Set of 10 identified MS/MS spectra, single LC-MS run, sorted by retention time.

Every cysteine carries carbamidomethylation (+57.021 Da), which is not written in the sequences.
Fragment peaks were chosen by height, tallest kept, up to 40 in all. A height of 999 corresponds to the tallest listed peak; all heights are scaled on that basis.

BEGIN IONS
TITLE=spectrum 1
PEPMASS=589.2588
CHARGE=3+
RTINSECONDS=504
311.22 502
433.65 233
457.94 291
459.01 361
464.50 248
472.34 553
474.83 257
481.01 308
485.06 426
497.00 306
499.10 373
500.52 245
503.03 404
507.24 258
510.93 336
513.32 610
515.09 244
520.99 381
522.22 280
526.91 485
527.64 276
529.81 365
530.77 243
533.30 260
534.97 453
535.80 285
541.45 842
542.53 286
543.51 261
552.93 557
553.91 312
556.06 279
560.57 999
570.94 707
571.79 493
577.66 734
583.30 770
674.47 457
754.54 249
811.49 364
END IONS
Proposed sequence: SGGGCGIHAERPDHCR [90%]
PTMs: only the fixed ones | Theoretical neutral mass: 1764.7533 Da | Precursor mass error: +0.7 ppm | Bonds covered: 6 of 15 | Order not fixed by the main ion series: G6-H8, A9-D13, H14-R16
Peak labels:
472.34  y3
520.99  y8++
541.45  y14+++ or b11++
560.57  y15+++
583.30  precursor-H2O+++
674.47  y11++
754.54  y12++
811.49  y14++

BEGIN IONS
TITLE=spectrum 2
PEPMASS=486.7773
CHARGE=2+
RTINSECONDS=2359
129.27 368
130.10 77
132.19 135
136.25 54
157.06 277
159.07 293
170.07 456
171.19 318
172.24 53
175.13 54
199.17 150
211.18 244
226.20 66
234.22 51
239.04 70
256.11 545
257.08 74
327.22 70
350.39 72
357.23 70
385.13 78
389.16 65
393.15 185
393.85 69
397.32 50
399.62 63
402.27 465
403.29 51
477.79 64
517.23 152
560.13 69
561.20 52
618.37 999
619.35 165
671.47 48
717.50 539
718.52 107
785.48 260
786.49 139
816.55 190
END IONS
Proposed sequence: GVVVTDGLGR [99%]
PTMs: none | Theoretical neutral mass: 971.5400 Da | Precursor mass error: +0.1 ppm | Bonds covered: 6 of 9 | Order not fixed by the main ion series: G1-V2, G7-G9
Peak labels:
129.27  a2
157.06  b2
175.13  y1
256.11  b3
385.13  y4-NH3
402.27  y4
403.29  y4 iso1
477.79  precursor-H2O++
517.23  y5
618.37  y6
619.35  y6 iso1
717.50  y7
718.52  y7 iso1
816.55  y8

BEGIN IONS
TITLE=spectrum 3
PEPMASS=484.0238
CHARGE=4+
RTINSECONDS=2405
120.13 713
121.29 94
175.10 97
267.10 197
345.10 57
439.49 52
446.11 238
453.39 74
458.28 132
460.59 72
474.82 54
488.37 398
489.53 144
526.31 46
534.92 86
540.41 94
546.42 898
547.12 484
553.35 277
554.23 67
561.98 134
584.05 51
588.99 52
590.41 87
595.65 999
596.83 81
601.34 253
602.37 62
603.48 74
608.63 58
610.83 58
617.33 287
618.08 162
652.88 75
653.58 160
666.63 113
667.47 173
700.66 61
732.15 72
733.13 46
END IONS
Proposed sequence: TRRPPPSLAEQVIGNAAR [90%]
PTMs: none | Theoretical neutral mass: 1932.0653 Da | Precursor mass error: +0.4 ppm | Bonds covered: 6 of 17 | Order not fixed by the main ion series: T1-L8, A9-E10, G14-A17
Peak labels:
175.10  y1
453.39  b8++
488.37  y5
489.53  y5 iso1
553.35  b10++
590.41  b5-H2O
601.34  y6
602.37  y6 iso1
617.33  b11++

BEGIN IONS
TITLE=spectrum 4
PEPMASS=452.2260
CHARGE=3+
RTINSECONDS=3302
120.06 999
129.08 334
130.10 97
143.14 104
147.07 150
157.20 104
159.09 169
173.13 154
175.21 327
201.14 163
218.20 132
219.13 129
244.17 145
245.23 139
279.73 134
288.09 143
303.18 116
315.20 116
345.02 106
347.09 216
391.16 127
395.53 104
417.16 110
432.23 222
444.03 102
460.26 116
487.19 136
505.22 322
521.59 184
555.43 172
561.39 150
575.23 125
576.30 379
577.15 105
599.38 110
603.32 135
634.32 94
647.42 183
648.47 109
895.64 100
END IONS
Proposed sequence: AGDAVFFAAGTEAK [99%]
PTMs: none | Theoretical neutral mass: 1353.6565 Da | Precursor mass error: -0.2 ppm | Bonds covered: 10 of 13 | Source protein: Aspartate--tRNA(Asp/Asn) ligase (aspS, B7KN33) | Order not fixed by the main ion series: A1-G2, V5-F6, G10-T11
Peak labels:
120.06  imm(F)
129.08  b2
147.07  y1
201.14  y2-NH3
218.20  y2
244.17  b3
315.20  b4
347.09  y3
487.19  y5-H2O
505.22  y5
561.39  b6
576.30  y6
577.15  y6 iso1
647.42  y7

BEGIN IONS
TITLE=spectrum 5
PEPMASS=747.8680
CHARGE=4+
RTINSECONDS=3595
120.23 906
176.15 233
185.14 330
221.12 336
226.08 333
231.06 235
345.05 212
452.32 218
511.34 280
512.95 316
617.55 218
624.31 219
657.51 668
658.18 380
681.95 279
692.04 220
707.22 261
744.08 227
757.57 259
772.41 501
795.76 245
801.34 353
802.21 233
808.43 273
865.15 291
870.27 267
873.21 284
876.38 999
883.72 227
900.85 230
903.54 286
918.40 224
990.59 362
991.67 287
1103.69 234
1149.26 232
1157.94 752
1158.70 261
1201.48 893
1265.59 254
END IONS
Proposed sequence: FTNPQSPVEMLTHSSTQISTQYHQVK [90%]
PTMs: none | Theoretical neutral mass: 2987.4447 Da | Precursor mass error: -0.6 ppm | Bonds covered: 9 of 25 | Order not fixed by the main ion series: F1-N3, S6-P7, V8-L11, T12-Q17, T20-Y22, H23-K26
Peak labels:
120.23  imm(F)
221.12  a2
231.06  b2-H2O or b4++
452.32  y7++
511.34  y4
772.41  b7
801.34  y21+++
873.21  y15++
876.38  y23+++
903.54  y7
990.59  y8
991.67  y8 iso1
1103.69  y9
1157.94  y20++ or b21++
1201.48  y21++
1265.59  y22++

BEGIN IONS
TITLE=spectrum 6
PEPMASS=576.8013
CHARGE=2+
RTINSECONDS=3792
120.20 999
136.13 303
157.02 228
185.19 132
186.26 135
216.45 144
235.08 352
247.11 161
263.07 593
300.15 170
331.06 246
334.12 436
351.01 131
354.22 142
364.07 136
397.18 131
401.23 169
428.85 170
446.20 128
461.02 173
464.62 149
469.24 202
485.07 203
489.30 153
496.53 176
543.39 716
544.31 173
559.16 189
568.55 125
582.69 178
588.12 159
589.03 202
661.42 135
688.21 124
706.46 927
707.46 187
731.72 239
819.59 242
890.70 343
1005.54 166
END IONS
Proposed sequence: FDAIYPDLAK [99%]
PTMs: none | Theoretical neutral mass: 1151.5863 Da | Precursor mass error: +1.5 ppm | Bonds covered: 7 of 9 | Order not fixed by the main ion series: L8-K10
Peak labels:
136.13  imm(Y)
235.08  a2
263.07  b2
331.06  y3
334.12  b3
446.20  y4
543.39  y5
544.31  y5 iso1
706.46  y6
819.59  y7
890.70  y8
1005.54  y9

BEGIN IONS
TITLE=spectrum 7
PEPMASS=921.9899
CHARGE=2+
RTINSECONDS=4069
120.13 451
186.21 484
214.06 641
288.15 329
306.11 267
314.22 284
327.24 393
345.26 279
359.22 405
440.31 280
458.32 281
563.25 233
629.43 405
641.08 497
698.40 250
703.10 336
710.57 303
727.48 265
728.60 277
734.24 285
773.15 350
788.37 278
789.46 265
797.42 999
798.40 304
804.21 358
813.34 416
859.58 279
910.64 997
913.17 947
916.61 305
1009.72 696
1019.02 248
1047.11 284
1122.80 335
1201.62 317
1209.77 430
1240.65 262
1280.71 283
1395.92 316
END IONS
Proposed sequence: FASAADASLVLSHDGIIR [99%]
PTMs: none | Theoretical neutral mass: 1841.9636 Da | Precursor mass error: +0.9 ppm | Bonds covered: 12 of 17 | Order not fixed by the main ion series: F1-A2, H13-D14, G15-R18
Peak labels:
288.15  y2 or b3-H2O
306.11  b3
359.22  b4-H2O
440.31  y4-H2O
458.32  y4
563.25  b6
641.08  y12++
698.40  y13++
710.57  y6
734.24  y14++
797.42  y7
798.40  y7 iso1
813.34  y16++
910.64  y8
913.17  precursor-H2O++
1009.72  y9
1122.80  y10
1209.77  y11
1280.71  y12
1395.92  y13

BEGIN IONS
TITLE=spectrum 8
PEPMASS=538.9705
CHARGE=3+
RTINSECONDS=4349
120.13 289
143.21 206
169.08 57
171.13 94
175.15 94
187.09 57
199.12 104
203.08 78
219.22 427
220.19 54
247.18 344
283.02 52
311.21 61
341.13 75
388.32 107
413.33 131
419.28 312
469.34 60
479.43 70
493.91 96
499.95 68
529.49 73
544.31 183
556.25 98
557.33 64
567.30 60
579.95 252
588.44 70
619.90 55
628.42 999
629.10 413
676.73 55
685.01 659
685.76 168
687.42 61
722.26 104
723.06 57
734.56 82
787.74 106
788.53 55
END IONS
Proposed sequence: FVLPATALLDADGRR [99%]
PTMs: none | Theoretical neutral mass: 1613.8889 Da | Precursor mass error: +0.5 ppm | Bonds covered: 8 of 14 | Order not fixed by the main ion series: A7-D12, G13-R14
Peak labels:
120.13  imm(F)
175.15  y1
219.22  a2
247.18  b2
388.32  y3
419.28  y12+++
493.91  y9++
544.31  y10++
556.25  y5-H2O
579.95  y11++
628.42  y12++
685.01  y13++
734.56  y14++

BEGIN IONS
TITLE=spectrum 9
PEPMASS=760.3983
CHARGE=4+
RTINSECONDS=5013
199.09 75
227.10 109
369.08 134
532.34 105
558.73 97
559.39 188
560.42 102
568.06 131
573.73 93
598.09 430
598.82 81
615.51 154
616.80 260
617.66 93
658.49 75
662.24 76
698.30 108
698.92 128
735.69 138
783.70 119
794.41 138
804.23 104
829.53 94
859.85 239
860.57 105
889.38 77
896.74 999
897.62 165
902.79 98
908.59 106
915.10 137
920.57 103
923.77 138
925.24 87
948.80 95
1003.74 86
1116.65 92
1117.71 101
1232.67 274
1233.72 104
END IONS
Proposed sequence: YREALGETITIPEGLYPGDYLKPVGMR [90%]
PTMs: none | Theoretical neutral mass: 3037.5583 Da | Precursor mass error: +1.9 ppm | Bonds covered: 7 of 26 | Source protein: Arginine--tRNA ligase (argS, A9W7L3) | Order not fixed by the main ion series: Y1-T8, P12-E13, G14-Y16, P17-K22, P23-R27
Peak labels:
559.39  y5
568.06  b10++
598.09  y16+++
615.51  b5-H2O or b11-H2O++
616.80  y11++
662.24  a6
783.70  y14++
896.74  y16++
920.57  b8
1003.74  y18++
1116.65  b10-H2O
1117.71  b10-NH3 or y10-H2O
1232.67  y11
1233.72  y11 iso1

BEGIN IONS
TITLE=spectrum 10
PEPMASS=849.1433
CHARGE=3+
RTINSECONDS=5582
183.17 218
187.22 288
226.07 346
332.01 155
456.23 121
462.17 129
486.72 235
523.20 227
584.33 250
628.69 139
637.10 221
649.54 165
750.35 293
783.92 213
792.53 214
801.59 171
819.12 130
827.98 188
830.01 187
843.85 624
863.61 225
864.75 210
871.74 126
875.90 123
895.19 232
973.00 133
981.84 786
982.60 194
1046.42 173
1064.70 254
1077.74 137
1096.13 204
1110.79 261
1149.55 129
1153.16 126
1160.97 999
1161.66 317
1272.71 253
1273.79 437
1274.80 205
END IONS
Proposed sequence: PQTEQPGRPAPIPLTVLTGFLGAGK [90%]
PTMs: none | Theoretical neutral mass: 2544.4064 Da | Precursor mass error: +0.7 ppm | Bonds covered: 9 of 24 | Order not fixed by the main ion series: P1-Q2, T3-E4, P6-I12, P13-T15, G19-L21, G22-K25
Peak labels:
187.22  y2-NH3
226.07  b2
332.01  y4
456.23  b4
584.33  b5
637.10  b12++
649.54  y7
750.35  y8
783.92  b15-NH3++ or b15-H2O++
792.53  b15++
863.61  y9
981.84  y20++
1160.97  y23++
1272.71  b12
1273.79  y13
1274.80  y13 iso1

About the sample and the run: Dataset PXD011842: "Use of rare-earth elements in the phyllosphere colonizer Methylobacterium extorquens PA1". Sample organism: Methylorubrum extorquens PA1. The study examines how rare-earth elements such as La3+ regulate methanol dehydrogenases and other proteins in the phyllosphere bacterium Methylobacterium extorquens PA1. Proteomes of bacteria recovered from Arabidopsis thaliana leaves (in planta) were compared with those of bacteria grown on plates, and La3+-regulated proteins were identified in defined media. Experimental condition: strain: PA1; material: bacterial cells. The sample was digested using trypsin. Mass spectrometer: Orbitrap Fusion. Fragmentation method: HCD. Fragment masses are of low resolution, good to about 0.5 m/z.